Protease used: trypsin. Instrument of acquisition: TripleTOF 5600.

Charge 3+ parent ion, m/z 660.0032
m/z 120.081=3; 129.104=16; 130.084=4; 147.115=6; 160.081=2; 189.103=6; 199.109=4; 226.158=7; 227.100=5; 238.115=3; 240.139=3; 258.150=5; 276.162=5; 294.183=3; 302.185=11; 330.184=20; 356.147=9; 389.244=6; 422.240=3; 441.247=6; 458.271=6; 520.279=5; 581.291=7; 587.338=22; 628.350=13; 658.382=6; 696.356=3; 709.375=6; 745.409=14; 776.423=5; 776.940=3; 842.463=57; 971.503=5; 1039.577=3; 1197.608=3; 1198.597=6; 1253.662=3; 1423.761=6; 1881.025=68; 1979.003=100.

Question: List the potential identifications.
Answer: {"S[Phospho]FIKPKPEEPSAPTLEK": "99%"}

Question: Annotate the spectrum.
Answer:
147.12	y1 +K
389.24	y3 +LE
587.34	y5 +PT
658.38	y6 +A
745.41	y7 +S
842.46	y8 +P
971.50	y9 +E
1197.61	y11 +PE
129.10	y1-18
130.08	y1-17
258.15	y2-18
330.18	b3-98
458.27	b4-98
356.15	int PEE
581.29	int PKPEE
120.08	immonium F

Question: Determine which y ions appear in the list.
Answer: y1, y3, y5, y6, y7, y8, y9 and y11.